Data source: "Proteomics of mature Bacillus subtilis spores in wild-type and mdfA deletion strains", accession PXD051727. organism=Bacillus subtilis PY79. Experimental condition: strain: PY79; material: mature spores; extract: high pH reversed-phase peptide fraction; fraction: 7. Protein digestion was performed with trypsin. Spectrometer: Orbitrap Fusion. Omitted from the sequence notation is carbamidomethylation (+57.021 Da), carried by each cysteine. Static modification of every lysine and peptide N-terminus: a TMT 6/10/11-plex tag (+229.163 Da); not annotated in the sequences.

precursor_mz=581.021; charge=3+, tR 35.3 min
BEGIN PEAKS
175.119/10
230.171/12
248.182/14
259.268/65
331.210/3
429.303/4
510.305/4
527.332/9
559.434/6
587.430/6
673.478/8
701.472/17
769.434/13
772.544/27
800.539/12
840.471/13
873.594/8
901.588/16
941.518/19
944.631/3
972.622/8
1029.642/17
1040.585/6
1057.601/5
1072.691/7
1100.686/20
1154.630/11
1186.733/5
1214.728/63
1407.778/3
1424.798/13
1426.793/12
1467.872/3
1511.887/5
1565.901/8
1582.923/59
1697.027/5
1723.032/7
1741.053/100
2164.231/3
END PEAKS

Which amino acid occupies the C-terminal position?
Arginine [R].

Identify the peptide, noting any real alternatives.
KNVTAGANPVGVR - 0.99

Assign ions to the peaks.
y1 at 175.119, tag ion at 230.171, y3 at 331.210, y5-NH3 at 510.305, y5 at 527.332, a1 at 559.434, b1 at 587.430, a2 at 673.478, b2 at 701.472, y8 at 769.434, a3 at 772.544, b3 at 800.539, y9 at 840.471, a4 at 873.594, b4 at 901.588, y10 at 941.518, a5 at 944.631, b5 at 972.622, b6 at 1029.642, y11 at 1040.585, a7 at 1072.691, b7 at 1100.686, y12 at 1154.630, a8 at 1186.733, b8 at 1214.728, b11 at 1467.872, precursor at 1741.053

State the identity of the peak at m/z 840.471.
That peak, m/z 840.471, is y9: the last 9 residues (AGANPVGVR), charge 1+.

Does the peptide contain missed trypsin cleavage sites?
Missed cleavage count: 1; located after K1.